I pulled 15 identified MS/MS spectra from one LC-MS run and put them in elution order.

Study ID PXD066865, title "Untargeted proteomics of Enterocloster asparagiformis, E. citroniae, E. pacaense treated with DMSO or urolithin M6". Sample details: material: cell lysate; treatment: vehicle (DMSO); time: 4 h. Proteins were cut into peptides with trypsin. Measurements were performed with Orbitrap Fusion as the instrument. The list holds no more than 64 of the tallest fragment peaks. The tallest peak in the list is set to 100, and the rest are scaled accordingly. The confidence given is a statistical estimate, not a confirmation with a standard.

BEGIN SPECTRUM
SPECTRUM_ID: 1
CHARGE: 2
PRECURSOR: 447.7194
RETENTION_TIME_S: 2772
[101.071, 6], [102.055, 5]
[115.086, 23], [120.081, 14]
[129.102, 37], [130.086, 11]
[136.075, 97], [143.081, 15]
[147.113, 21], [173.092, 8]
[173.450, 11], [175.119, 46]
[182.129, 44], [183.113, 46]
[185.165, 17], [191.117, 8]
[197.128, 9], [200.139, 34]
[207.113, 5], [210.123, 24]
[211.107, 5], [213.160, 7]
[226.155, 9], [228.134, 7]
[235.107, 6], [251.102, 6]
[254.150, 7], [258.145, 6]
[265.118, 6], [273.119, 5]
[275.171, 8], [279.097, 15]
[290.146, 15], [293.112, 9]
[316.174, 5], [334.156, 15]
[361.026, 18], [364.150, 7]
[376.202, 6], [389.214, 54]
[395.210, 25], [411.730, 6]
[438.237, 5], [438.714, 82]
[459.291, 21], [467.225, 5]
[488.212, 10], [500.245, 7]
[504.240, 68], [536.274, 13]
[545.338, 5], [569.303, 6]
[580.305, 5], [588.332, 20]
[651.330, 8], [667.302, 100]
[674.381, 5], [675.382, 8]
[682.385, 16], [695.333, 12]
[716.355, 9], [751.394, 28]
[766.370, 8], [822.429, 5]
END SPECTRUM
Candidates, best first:
- QVYDVDR: very high, 99%
PTMs: none
Formula: C38H59N11O14
Calculated monoisotopic mass: 893.4243 Da
Mass error: -0.1 ppm
Annotated peaks: 175.119: y1 +R | 290.146: y2 +D | 389.214: y3 +V | 504.240: y4 +D | 667.302: y5 +Y | 334.156: y5++ | 766.370: y6 +V | 228.134: b2 +QV | 273.119: y2-NH3 | 210.123: b2-H2O | 211.107: b2-NH3 | 488.212: b4-H2O | 101.071: a1 | 200.139: a2 | 438.714: precursor-H2O++ | 251.102: internal YD-CO | 279.097: internal YD | 136.075: imm Y

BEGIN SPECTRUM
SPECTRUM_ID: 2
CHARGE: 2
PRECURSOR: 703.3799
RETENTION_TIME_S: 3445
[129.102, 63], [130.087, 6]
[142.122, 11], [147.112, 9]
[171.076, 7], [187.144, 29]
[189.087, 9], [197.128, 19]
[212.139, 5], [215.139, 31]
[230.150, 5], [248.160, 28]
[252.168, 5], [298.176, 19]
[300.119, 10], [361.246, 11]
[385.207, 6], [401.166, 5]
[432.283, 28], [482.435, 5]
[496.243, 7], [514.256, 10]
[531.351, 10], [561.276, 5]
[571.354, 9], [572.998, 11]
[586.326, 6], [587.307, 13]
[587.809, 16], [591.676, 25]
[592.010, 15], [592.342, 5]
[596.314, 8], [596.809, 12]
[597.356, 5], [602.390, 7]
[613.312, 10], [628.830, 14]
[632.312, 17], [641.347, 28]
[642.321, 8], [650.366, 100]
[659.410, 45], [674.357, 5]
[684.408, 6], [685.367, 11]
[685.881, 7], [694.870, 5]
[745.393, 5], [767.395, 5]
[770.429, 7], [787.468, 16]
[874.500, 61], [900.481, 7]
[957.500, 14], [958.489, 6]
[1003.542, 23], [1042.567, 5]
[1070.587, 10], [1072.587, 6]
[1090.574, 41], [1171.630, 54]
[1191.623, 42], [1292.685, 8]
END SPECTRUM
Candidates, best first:
- ITTSESQGAVAITK: very high, 99%
PTMs: none
Formula: C59H104N16O23
Calculated monoisotopic mass: 1404.7460 Da
Mass error: -0.6 ppm
Annotated peaks: 147.112: y1 +K | 248.160: y2 +T | 361.246: y3 +I | 432.283: y4 +A | 531.351: y5 +V | 602.390: y6 +A | 659.410: y7 +G | 787.468: y8 +Q | 874.500: y9 +S | 1003.542: y10 +E | 1090.574: y11 +S | 1191.623: y12 +T | 596.314: y12++ | 215.139: b2 +IT | 129.102: y1-H2O | 130.087: y1-NH3 | 230.150: y2-H2O | 587.307: y12-H2O++ | 197.128: b2-H2O | 298.176: b3-H2O | 385.207: b4-H2O | 514.256: b5-H2O | 187.144: a2 | 694.870: precursor-NH3++ | 171.076: internal TS-H2O | 189.087: internal TS | 587.809: y12-H2O++ 13C

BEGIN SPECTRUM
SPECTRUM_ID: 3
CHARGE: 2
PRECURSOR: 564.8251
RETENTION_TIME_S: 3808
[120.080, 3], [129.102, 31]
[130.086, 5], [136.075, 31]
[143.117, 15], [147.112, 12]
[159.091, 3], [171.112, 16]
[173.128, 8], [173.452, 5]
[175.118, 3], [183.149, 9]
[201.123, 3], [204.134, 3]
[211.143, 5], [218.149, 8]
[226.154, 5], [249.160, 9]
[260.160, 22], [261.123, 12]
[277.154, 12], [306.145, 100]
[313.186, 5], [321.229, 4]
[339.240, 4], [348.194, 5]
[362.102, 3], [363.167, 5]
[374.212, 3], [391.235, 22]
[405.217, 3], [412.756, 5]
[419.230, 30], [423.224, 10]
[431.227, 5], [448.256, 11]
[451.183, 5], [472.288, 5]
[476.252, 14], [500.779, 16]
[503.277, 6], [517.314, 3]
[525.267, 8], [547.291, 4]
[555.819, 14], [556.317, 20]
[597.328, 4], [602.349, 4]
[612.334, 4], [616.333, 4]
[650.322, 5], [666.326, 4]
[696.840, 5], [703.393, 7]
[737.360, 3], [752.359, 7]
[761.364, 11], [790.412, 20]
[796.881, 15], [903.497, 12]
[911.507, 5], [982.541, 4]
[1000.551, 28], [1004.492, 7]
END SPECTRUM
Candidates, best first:
- KPISGELWAK: very high, 99%
PTMs: none
Formula: C53H85N13O14
Calculated monoisotopic mass: 1127.6339 Da
Mass error: +1.6 ppm
Annotated peaks: 147.112: y1 +K | 218.149: y2 +A | 517.314: y4 +LW | 790.412: y7 +SGE | 903.497: y8 +I | 1000.551: y9 +P | 500.779: y9++ | 226.154: b2 +KP | 339.240: b3 +I | 612.334: b6 +SGE | 911.507: b8 +LW | 982.541: b9 +A | 129.102: y1-H2O | 130.086: y1-NH3 | 201.123: y2-NH3 | 321.229: b3-H2O | 555.819: precursor-H2O++ | 556.317: precursor-NH3++ | 597.328: internal PISGEL | 159.091: imm W

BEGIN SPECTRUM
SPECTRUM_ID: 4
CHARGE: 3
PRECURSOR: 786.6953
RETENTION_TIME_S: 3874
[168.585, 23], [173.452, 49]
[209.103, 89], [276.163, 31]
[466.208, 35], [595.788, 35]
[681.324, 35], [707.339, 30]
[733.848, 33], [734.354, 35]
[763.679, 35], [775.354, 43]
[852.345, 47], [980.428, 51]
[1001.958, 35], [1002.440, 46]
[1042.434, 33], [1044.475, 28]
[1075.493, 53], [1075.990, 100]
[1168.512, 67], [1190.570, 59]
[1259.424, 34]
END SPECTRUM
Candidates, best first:
- AHFDKDYYQPLKASC[+58.0055]EQEK: high, 90%
Annotated peaks: 852.345: y7 | 980.428: y8 +K | 1190.570: y10 +PL | 595.788: y10++ | 1001.958: y16++ | 1075.493: y17++ +F | 209.103: b2 +AH | 1168.512: b9 | 1075.990: y17++ 13C

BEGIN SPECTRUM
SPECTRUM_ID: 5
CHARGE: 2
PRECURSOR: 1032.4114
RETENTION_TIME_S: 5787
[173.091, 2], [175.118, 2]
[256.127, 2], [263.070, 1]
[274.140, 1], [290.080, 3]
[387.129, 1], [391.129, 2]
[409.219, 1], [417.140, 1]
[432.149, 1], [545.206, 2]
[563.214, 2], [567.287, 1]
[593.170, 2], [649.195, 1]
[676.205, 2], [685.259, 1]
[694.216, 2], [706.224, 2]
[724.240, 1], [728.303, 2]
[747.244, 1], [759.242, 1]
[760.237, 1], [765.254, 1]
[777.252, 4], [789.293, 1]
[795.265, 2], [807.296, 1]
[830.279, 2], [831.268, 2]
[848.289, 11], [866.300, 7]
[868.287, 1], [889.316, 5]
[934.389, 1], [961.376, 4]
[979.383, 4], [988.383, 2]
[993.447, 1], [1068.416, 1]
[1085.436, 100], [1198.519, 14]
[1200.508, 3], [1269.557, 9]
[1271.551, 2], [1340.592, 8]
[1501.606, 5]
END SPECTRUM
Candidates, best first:
- TATC[+58.0055]QC[+58.0055]AAIPVC[+58.0055]C[+58.0055]GTAYR: high, 90%
Annotated peaks: 175.118: y1 +R | 409.219: y3 +AY | 567.287: y5 +GT | 728.303: y6 +C[+58.0055] | 889.316: y7 +C[+58.0055] | 988.383: y8 +V | 1085.436: y9 +P | 1198.519: y10 +I | 1269.557: y11 +A | 1340.592: y12 +A | 1501.606: y13 +C[+58.0055] | 173.091: b2 +TA | 274.140: b3 +T | 563.214: b5 +C[+58.0055]Q | 795.265: b7 +C[+58.0055]A | 866.300: b8 +A | 979.383: b9 +I | 1068.416: y9-NH3 | 256.127: b3-H2O | 417.140: b4-H2O | 545.206: b5-H2O | 777.252: b7-H2O | 848.289: b8-H2O | 961.376: b9-H2O | 263.070: internal TC[+58.0055] | 290.080: internal C[+58.0055]Q | 391.129: internal TC[+58.0055]Q

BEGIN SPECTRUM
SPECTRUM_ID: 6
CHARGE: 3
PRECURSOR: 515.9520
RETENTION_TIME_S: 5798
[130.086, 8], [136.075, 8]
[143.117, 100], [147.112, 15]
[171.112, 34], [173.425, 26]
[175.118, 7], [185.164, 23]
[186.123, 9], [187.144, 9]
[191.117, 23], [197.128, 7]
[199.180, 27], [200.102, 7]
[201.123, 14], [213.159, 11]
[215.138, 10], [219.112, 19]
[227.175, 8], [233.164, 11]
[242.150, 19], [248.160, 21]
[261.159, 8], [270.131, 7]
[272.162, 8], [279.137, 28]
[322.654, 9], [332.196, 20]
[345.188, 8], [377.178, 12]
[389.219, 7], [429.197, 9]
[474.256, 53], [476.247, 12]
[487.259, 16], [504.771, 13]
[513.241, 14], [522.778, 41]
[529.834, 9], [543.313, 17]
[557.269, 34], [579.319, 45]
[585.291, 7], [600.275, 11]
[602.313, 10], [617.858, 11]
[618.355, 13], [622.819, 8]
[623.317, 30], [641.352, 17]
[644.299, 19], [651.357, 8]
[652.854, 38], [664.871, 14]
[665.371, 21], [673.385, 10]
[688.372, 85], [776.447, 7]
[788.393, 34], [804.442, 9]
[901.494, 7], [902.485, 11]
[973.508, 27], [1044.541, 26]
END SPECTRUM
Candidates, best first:
- GIAFLAGKWQPETK: very high, 99%
PTMs: none
Formula: C73H112N18O19
Calculated monoisotopic mass: 1544.8351 Da
Mass error: -0.6 ppm
Annotated peaks: 147.112: y1 +K | 248.160: y2 +T | 474.256: y4 +PE | 602.313: y5 +Q | 788.393: y6 +W | 973.508: y8 +GK | 487.259: y8++ | 1044.541: y9 +A | 522.778: y9++ | 579.319: y10++ +L | 652.854: y11++ +F | 688.372: y12++ +A | 171.112: b2 +GI | 242.150: b3 +A | 389.219: b4 +F | 130.086: y1-NH3 | 585.291: y5-NH3 | 143.117: a2 | 186.123: internal GK | 191.117: internal AF-CO | 219.112: internal AF | 233.164: internal FL-CO | 261.159: internal FL | 332.196: internal IAF

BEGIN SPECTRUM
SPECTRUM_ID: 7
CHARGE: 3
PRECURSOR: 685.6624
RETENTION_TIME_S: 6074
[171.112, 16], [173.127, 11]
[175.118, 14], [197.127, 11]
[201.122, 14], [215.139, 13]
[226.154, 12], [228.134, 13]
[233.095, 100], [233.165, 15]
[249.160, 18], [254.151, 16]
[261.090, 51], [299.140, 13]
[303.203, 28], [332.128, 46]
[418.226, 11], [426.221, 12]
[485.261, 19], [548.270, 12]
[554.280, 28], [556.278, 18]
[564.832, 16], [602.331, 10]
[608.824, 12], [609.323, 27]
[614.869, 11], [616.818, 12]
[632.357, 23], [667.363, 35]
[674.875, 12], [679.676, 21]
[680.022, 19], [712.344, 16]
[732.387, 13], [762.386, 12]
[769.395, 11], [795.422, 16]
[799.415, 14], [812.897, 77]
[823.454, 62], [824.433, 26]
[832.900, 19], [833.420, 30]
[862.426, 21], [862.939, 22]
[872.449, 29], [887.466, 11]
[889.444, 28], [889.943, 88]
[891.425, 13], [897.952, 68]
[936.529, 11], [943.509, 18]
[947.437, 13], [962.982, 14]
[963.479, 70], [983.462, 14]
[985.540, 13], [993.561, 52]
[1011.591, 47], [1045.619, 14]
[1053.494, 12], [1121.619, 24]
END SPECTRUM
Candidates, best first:
- C[+58.0055]VAVC[+58.0055]DNIQGIGVIGANHR: high, 90%
Annotated peaks: 175.118: y1 +R | 426.221: y3 +NH | 554.280: y5 +GA | 667.363: y6 +I | 823.454: y8 +GV | 936.529: y9 +I | 993.561: y10 +G | 1121.619: y11 +Q | 674.875: y13++ +NI | 732.387: y14++ +D | 812.897: y15++ +C[+58.0055] | 862.426: y16++ +V | 897.952: y17++ +A | 261.090: b2 +C[+58.0055]V | 332.128: b3 +A | 889.444: y17-NH3++ | 233.095: a2 | 171.112: internal VA | 228.134: internal NI

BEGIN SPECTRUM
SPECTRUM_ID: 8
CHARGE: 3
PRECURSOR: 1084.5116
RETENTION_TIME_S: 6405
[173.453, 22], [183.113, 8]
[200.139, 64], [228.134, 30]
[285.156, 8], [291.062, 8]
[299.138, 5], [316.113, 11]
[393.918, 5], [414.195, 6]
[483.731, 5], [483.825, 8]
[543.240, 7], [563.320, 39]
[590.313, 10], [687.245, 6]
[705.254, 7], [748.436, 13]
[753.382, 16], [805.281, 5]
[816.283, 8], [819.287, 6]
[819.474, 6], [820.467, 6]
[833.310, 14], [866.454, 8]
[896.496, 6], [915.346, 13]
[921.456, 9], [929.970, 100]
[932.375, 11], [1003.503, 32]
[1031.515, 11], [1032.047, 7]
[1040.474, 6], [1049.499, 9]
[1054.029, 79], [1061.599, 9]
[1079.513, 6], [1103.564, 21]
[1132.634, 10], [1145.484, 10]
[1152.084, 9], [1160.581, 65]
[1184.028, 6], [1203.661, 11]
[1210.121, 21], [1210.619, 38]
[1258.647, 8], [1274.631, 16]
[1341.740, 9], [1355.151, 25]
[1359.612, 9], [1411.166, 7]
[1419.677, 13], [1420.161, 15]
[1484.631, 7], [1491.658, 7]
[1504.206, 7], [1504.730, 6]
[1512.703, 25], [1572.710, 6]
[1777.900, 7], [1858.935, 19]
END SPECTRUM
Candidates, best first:
- NIGEEC[+58.0055]EVNVTFPEEYHAAELAGKPATFK: high, 90%
Annotated peaks: 563.320: y5 | 748.436: y7 +GK | 819.474: y8 +A | 1061.599: y10 +EL | 1132.634: y11 +A | 1203.661: y12 +A | 1858.935: y17 | 929.970: y17++ | 1003.503: y18++ +F | 1054.029: y19++ +T | 1103.564: y20++ +V | 1160.581: y21++ +N | 1210.121: y22++ +V | 1274.631: y23++ +E | 1355.151: y24++ +C[+58.0055] | 1419.677: y25++ +E | 1512.703: y27++ +GE | 228.134: b2 +NI | 285.156: b3 +G | 414.195: b4 +E | 543.240: b5 +E | 833.310: b7 +C[+58.0055]E | 932.375: b8 +V | 1145.484: b10 +NV | 921.456: y17-NH3++ | 1152.084: y21-NH3++ | 1411.166: y25-NH3++ | 1504.206: y27-NH3++ | 816.283: b7-NH3 | 915.346: b8-NH3 | 1420.161: b26-H2O++ | 200.139: a2 | 291.062: internal EC[+58.0055] | 316.113: internal GEE | 1210.619: y22++ 13C

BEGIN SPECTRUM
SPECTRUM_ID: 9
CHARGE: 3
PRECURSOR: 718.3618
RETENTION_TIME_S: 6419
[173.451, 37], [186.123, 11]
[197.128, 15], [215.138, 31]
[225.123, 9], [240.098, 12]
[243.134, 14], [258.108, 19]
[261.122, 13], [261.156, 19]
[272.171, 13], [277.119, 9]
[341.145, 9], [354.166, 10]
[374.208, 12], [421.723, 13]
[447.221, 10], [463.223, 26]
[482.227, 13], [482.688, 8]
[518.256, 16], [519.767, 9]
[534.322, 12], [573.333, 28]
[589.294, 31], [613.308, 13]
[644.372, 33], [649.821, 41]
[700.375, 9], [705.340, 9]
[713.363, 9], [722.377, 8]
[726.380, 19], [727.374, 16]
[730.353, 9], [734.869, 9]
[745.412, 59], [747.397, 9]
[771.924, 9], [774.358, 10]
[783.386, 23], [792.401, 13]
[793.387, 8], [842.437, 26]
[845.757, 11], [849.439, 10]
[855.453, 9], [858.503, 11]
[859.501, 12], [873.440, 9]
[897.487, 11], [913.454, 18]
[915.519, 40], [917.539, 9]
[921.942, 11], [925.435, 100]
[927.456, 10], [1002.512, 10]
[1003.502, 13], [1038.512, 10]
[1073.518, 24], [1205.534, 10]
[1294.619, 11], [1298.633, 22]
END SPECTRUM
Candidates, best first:
- EIEQIIEPYLPEETGHQK: high, 90%
PTMs: none
Formula: C96H149N23O33
Calculated monoisotopic mass: 2152.0688 Da
Mass error: -2.4 ppm
Annotated peaks: 925.435: y8 | 463.223: y8++ | 1038.512: y9 +L | 519.767: y9++ | 1298.633: y11 +PY | 649.821: y11++ | 243.134: b2 +EI | 613.308: b5 +EQI | 855.453: b7 +IE | 705.340: y12-H2O++ | 1003.502: y17-H2O++ | 225.123: b2-H2O | 354.166: b3-H2O | 482.227: b4-H2O | 215.138: a2 | 374.208: internal PYL
Further peaks fit a co-eluting peptide: SGKPDQLFEAYGLTAANVAAK (3+), giving 573.333: y6 | 644.372: y7 | 726.380: b7 | 858.503: y9 | 873.440: b8 | 915.519: y10 | 1073.518: b10

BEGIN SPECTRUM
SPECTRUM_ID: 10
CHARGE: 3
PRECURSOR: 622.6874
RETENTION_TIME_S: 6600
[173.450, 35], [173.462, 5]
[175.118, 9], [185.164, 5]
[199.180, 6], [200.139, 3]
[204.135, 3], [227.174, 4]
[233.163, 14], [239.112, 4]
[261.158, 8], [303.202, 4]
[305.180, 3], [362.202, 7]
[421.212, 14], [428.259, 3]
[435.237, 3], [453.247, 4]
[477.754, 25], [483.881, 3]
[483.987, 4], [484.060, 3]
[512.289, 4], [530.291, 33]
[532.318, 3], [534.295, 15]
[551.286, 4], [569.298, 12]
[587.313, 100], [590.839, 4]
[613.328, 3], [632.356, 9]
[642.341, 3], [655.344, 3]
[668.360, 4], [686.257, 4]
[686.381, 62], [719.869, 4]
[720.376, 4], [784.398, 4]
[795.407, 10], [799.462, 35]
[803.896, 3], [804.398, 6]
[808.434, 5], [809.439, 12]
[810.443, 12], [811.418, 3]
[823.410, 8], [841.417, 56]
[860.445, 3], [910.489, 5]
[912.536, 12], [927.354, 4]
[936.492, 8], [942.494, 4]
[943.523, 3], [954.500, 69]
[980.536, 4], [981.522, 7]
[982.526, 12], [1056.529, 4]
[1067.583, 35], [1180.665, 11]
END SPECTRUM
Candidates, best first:
- THTLPAYGLLLVGPAGTGK: very high, 99%
PTMs: none
Formula: C86H140N22O24
Calculated monoisotopic mass: 1865.0411 Da
Mass error: -0.4 ppm
Annotated peaks: 204.135: y2 +GK | 305.180: y3 +T | 362.202: y4 +G | 530.291: y6 +PA | 587.313: y7 +G | 686.381: y8 +V | 799.462: y9 +L | 239.112: b2 +TH | 453.247: b4 +TL | 784.398: b7 +PAY | 841.417: b8 +G | 421.212: b8++ | 954.500: b9 +L | 477.754: b9++ | 1067.583: b10 +L | 534.295: b10++ | 1180.665: b11 +L | 590.839: b11++ | 569.298: y7-H2O | 435.237: b4-H2O | 823.410: b8-H2O | 936.492: b9-H2O | 199.180: internal LL-CO | 227.174: internal LL

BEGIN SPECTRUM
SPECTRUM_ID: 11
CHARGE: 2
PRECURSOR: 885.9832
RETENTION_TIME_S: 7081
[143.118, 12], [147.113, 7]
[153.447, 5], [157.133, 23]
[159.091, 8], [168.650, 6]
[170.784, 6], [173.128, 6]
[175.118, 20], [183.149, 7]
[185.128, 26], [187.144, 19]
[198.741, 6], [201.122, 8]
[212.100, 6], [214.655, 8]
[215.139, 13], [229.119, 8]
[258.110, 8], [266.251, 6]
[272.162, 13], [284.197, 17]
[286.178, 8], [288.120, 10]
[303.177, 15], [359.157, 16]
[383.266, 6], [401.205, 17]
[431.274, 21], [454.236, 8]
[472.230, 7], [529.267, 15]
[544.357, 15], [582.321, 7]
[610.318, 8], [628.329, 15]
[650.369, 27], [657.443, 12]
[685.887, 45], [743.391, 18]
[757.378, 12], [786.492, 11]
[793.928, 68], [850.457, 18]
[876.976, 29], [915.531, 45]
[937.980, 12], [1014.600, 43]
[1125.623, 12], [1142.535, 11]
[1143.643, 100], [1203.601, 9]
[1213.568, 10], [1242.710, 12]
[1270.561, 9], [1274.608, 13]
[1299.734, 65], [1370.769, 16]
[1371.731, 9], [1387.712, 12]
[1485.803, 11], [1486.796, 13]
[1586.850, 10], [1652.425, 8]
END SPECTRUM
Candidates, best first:
- ALTDAGVEVEELLKQR: very high, 99%
PTMs: none
Formula: C76H131N21O27
Calculated monoisotopic mass: 1769.9523 Da
Mass error: -0.3 ppm
Annotated peaks: 175.118: y1 +R | 303.177: y2 +Q | 431.274: y3 +K | 544.357: y4 +L | 657.443: y5 +L | 786.492: y6 +E | 915.531: y7 +E | 1014.600: y8 +V | 1143.643: y9 +E | 1242.710: y10 +V | 1299.734: y11 +G | 650.369: y11++ | 1370.769: y12 +A | 685.887: y12++ | 1485.803: y13 +D | 743.391: y13++ | 1586.850: y14 +T | 793.928: y14++ | 850.457: y15++ +L | 185.128: b2 +AL | 286.178: b3 +T | 401.205: b4 +D | 529.267: b6 +AG | 628.329: b7 +V | 757.378: b8 +E | 1125.623: y9-H2O | 454.236: b5-H2O | 610.318: b7-H2O | 157.133: a2 | 876.976: precursor-H2O++ | 187.144: internal LT-CO | 201.122: internal VE-CO | 215.139: internal LT | 229.119: internal VE | 288.120: internal TDA | 1486.796: y13 13C

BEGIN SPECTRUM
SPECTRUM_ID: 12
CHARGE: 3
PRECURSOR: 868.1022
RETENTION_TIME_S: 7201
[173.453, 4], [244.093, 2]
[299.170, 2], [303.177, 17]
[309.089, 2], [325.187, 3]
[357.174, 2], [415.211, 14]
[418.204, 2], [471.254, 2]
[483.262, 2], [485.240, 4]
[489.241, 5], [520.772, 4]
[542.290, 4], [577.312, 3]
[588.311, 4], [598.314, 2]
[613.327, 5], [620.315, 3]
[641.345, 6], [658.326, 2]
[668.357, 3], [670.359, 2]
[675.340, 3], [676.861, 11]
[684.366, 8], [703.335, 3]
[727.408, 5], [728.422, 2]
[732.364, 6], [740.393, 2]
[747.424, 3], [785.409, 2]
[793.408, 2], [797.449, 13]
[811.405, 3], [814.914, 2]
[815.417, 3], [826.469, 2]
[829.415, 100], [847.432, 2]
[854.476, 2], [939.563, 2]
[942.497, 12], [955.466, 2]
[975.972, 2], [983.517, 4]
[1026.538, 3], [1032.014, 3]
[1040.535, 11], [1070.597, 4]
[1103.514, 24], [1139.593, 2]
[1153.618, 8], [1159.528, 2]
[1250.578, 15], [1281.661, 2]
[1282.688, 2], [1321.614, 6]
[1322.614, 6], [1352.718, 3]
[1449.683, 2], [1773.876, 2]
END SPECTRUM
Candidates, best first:
- KAAEAAAAIGEGLQAFC[+58.0055]IPGSVADQR: high, 90%
Annotated peaks: 303.177: y2 +QR | 418.204: y3 +D | 489.241: y4 +A | 588.311: y5 +V | 675.340: y6 +S | 732.364: y7 +G | 829.415: y8 +P | 415.211: y8++ | 942.497: y9 +I | 1103.514: y10 +C[+58.0055] | 1250.578: y11 +F | 1321.614: y12 +A | 1449.683: y13 +Q | 471.254: b5 | 542.290: b6 +A | 613.327: b7 +A | 684.366: b8 +A | 797.449: b9 +I | 854.476: b10 +G | 983.517: b11 +E | 1040.535: b12 +G | 520.772: b12++ | 1153.618: b13 +L | 577.312: b13++ | 1281.661: b14 +Q | 641.345: b14++ | 1352.718: b15 +A | 676.861: b15++ | 1773.876: b18 +FC[+58.0055]I | 811.405: y8-H2O | 483.262: b11-H2O++ | 955.466: b20-H2O++ | 244.093: internal DQ | 299.170: internal GLQ | 309.089: internal FC[+58.0055] | 357.174: internal IGEG | 1322.614: y12 13C

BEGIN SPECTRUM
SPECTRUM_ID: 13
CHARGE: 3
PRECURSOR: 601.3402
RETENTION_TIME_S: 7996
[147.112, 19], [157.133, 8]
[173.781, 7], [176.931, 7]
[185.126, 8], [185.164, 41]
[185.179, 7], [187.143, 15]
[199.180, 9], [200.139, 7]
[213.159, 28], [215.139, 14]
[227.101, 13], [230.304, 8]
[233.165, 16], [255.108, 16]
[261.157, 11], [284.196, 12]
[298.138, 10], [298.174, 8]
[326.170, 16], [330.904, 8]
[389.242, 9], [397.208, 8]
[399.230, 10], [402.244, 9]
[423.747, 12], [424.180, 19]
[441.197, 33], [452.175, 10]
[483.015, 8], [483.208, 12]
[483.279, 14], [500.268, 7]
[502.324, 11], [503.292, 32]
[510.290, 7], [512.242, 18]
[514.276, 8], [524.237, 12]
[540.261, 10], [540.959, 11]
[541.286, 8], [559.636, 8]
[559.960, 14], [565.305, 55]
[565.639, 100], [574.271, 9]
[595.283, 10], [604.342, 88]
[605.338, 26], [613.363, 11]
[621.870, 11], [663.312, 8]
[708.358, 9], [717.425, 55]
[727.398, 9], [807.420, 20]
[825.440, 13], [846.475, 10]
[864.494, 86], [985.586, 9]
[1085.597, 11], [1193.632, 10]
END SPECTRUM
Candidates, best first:
- VIAPEVDTIFLTTNLR: very high, 99%
PTMs: none
Formula: C82H136N20O25
Calculated monoisotopic mass: 1800.9985 Da
Mass error: +0.1 ppm
Annotated peaks: 402.244: y3 +NLR | 503.292: y4 +T | 604.342: y5 +T | 717.425: y6 +L | 864.494: y7 +F | 213.159: b2 +VI | 284.196: b3 +A | 510.290: b5 +PE | 825.440: b8 +VDT | 1085.597: b10 +IF | 846.475: y7-H2O | 423.747: y7-H2O++ | 807.420: b8-H2O | 185.164: a2 | 298.138: internal APE | 326.170: internal PEV | 397.208: internal APEV | 441.197: internal PEVD

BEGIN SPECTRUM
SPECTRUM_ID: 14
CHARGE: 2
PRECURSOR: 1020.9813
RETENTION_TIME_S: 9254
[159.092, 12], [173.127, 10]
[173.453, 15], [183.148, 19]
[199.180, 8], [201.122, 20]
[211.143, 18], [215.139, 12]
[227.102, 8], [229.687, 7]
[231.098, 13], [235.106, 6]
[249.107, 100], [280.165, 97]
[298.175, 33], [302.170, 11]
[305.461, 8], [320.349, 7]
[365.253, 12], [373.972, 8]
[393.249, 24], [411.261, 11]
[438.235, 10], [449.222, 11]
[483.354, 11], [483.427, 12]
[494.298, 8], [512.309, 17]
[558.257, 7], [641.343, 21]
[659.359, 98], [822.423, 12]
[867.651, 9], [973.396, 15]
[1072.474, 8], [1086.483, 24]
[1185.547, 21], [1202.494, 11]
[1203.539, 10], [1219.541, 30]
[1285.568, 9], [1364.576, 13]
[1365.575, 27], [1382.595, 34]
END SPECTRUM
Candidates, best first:
- VAWNGLSDNDFYPLSITE: high, 90%
PTMs: none
Formula: C93H133N21O31
Calculated monoisotopic mass: 2039.9476 Da
Mass error: +0.2 ppm
Annotated peaks: 249.107: y2 +TE | 449.222: y4 +SI | 659.359: y6 +PL | 822.423: y7 +Y | 641.343: b6 | 1072.474: b10 | 1219.541: b11 +F | 1382.595: b12 +Y | 231.098: y2-H2O | 1202.494: b11-NH3 | 1364.576: b12-H2O | 1365.575: b12-NH3 | 173.127: internal LS-CO | 183.148: internal PL-CO | 201.122: internal LS | 211.143: internal PL | 215.139: internal IT | 280.165: internal PLS-H2O | 298.175: internal PLS | 302.170: internal SIT | 411.261: internal PLSI | 512.309: internal PLSIT | 159.092: imm W

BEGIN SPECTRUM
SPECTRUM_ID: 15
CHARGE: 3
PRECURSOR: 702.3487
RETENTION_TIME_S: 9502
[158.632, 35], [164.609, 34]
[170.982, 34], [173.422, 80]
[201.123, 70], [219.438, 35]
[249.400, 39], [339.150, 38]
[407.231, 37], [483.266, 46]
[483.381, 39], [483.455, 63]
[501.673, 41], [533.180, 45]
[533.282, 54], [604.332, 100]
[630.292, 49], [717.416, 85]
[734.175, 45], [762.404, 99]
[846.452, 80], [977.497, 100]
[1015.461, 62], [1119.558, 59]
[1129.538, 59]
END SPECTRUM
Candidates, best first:
- TVVEQVEDDIMEISLADAK: high, 90%
PTMs: none
Formula: C89H149N21O35S
Calculated monoisotopic mass: 2104.0246 Da
Mass error: -0.1 ppm
Annotated peaks: 604.332: y6 | 717.416: y7 +I | 846.452: y8 +E | 977.497: y9 +M | 201.123: b2 +TV | 1015.461: b9